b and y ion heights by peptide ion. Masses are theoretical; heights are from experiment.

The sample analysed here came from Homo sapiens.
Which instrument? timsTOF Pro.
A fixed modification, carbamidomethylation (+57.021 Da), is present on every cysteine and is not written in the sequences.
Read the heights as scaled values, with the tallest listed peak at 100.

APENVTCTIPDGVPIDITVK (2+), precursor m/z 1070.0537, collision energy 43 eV
511.251 52 b5
612.299 36 b6
772.329 32 b7
785.477 100 y7
986.461 62 b9
1153.646 15 y11
1354.631 36 b13
1367.778 11 y13

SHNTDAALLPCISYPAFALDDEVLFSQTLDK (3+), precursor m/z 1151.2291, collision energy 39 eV
262.140 100 y2
375.224 50 y3
604.330 57 y5
626.253 71 b6
923.458 64 b9
951.515 64 y8

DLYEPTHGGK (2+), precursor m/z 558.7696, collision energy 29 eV
229.118 47 b2
392.182 77 b3
499.262 50 y5
521.224 100 b4
596.315 55 y6
725.358 80 y7
888.421 50 y8
913.405 77 b8

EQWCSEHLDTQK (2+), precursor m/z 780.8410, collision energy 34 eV
376.219 100 y3
491.246 24 y4
604.330 33 y5
741.389 52 y6
957.464 47 y8
1117.494 20 y9

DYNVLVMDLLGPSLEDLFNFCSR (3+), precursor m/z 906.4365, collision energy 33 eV
262.151 67 y2
393.140 56 b3
472.226 32 y7 2+
492.209 100 b4
569.250 44 y4
605.293 41 b5
683.293 39 y5
704.361 26 b6
742.846 53 y12 2+
771.356 66 y13 2+
827.898 41 y14 2+
830.361 29 y6
884.440 41 y15 2+
1007.474 73 y17 2+
1063.513 31 b9
1187.515 34 y9

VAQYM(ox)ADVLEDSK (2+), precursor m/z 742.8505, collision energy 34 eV
299.171 49 b3
349.172 36 y3
462.235 13 b4
478.214 16 y4
591.298 48 y5
609.270 34 b5
680.307 23 b6
690.367 65 y6
795.334 42 b7
805.394 12 y7
876.431 41 y8
894.403 38 b8
1007.487 44 b9
1023.466 100 y9
1136.529 45 b10
1186.530 60 y10

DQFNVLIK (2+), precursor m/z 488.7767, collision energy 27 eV
244.093 98 b2
260.197 95 y2
373.281 84 y3
391.161 58 b3
505.204 67 b4
604.273 100 b5
717.357 51 b6
830.441 50 b7

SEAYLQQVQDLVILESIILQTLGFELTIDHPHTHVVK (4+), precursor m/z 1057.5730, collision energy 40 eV
288.119 81 b3
451.182 46 b4
564.266 60 b5
642.346 57 y11 2+
692.325 43 b6
820.384 53 b7
836.944 74 y14 2+
865.455 88 y15 2+
919.452 69 b8
921.997 96 y16 2+
972.521 61 y17 2+
1036.550 100 y18 2+
1069.554 39 y9
1093.092 79 y19 2+
1149.634 14 y20 2+
1162.537 64 b10
1314.213 24 y23 2+
1370.755 34 y24 2+

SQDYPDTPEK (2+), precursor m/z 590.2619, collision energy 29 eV
331.125 100 b3
591.241 84 b5
686.336 37 y6
849.399 36 y7
964.426 48 y8
1033.411 17 b9

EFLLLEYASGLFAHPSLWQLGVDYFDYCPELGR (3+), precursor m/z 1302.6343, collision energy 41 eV
232.140 79 y2
277.118 35 b2
345.224 69 y3
390.202 69 b3
503.286 46 b4
571.320 100 y5
616.370 74 b5
731.350 34 y6
745.413 40 b6
894.414 98 y7
908.476 31 b7
916.420 51 y15 2+
979.513 11 b8
1009.441 34 y8
1009.459 38 y16 2+
1066.001 91 y17 2+
1066.546 15 b9
1123.567 25 b10
1156.509 47 y9
1158.044 64 y19 2+
1158.607 63 b20 2+
1236.651 48 b11
1236.652 44 b22 2+
1294.165 68 b23 2+
1383.719 28 b12
1434.599 29 y11
1588.276 74 b27 2+
1590.689 12 y13